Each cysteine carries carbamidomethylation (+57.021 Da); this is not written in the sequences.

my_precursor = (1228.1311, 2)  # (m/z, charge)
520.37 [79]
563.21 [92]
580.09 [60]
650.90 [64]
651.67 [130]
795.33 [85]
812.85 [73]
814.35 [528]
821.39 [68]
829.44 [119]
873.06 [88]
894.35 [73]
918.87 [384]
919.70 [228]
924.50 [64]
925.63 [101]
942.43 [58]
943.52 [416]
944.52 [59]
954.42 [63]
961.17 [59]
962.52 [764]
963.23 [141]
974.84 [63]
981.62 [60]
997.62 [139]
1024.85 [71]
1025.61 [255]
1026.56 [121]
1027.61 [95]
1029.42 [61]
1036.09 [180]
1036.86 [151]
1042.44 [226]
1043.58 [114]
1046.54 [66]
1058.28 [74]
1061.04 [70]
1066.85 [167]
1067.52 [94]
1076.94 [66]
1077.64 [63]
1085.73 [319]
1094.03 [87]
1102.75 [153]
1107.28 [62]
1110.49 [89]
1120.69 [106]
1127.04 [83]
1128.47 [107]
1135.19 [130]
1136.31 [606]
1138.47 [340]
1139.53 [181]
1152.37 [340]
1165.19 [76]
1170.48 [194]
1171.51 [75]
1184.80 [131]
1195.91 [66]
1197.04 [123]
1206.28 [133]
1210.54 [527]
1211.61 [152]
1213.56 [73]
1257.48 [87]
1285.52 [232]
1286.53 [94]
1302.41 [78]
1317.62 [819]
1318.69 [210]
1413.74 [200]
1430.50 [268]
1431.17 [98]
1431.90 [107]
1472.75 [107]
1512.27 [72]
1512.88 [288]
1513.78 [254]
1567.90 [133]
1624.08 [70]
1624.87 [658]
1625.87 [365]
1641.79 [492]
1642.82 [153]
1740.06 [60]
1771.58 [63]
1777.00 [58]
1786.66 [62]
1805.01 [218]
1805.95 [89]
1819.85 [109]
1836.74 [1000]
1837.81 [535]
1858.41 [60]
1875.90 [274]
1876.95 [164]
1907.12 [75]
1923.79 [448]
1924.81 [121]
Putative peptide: AITVFSPDGHLFQVEYAQEAVK(+6)
ID confidence: confident, 99%
Lower-ranked matches: n/a
Modified residues: a heavy SILAC label on K22
Elemental formula: C107[13C]6H169N27O34
Theoretical neutral mass: 2454.2527 Da
Share of listed intensity explained: 67%
Bond coverage: 16 of 21
Observed mass: 2454.248 Da
Stretches of unproven order: A1-I2, P7-D8, Q18-A20, V21-K22
Peak assignments: {"563.21": "y5-NH3", "580.09": "y5", "814.35": "y7", "821.39": "b15++", "918.87": "y16++", "943.52": "y8", "944.52": "y8 iso1", "962.52": "y17++", "1025.61": "b10 or y9-NH3", "1036.09": "y18++", "1042.44": "y9", "1043.58": "y9 iso1", "1085.73": "y19++", "1102.75": "b20++", "1136.31": "y20++", "1138.47": "b11", "1139.53": "b11 iso1", "1170.48": "y10", "1171.51": "y10 iso1", "1285.52": "b12", "1286.53": "b12 iso1", "1317.62": "y11", "1318.69": "y11 iso1", "1413.74": "b13", "1430.50": "y12", "1512.88": "b14", "1513.78": "b14 iso1", "1567.90": "y13", "1624.87": "y14", "1625.87": "y14 iso1", "1641.79": "b15", "1642.82": "b15 iso1", "1786.66": "b16-H2O", "1805.01": "b16", "1805.95": "b16 iso1", "1819.85": "y16-NH3", "1836.74": "y16", "1837.81": "y16 iso1", "1875.90": "b17", "1876.95": "b17 iso1", "1923.79": "y17", "1924.81": "y17 iso1"}

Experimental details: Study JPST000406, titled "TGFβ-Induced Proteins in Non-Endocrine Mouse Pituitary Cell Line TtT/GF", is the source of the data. Sample from Mus musculus. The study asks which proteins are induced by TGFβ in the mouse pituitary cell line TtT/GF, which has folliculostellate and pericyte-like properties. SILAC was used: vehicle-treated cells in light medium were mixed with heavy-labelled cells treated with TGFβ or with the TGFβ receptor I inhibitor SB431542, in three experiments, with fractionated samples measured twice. Sample details: strain: TtT/GF; material: cultured cells; silac mix: vehicle (light) and SB431542 TGFβ receptor I inhibitor (heavy); fraction: fraction 4. Digestion was done with trypsin. Spectra were acquired on LTQ Orbitrap. Fragment tolerance: 0.5 m/z.